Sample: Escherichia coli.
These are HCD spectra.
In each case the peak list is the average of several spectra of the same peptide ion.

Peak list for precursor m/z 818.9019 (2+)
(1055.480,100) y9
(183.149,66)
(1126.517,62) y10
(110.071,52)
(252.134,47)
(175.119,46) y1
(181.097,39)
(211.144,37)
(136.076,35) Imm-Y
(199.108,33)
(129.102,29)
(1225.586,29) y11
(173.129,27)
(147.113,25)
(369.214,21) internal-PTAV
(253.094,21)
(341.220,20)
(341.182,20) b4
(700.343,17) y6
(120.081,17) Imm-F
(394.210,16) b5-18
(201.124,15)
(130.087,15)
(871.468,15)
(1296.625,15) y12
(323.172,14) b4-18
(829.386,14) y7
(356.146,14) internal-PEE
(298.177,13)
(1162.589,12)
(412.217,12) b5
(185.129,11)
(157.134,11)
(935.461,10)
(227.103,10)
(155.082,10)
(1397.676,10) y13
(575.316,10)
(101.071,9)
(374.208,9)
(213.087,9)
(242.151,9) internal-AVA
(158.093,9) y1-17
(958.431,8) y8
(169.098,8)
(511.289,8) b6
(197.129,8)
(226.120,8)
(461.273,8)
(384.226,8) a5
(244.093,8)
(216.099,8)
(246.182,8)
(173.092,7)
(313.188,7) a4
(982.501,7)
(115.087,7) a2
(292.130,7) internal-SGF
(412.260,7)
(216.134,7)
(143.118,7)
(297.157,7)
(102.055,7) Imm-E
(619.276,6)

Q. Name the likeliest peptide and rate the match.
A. {"AAPTAVAPEESGFYAR": "very high"}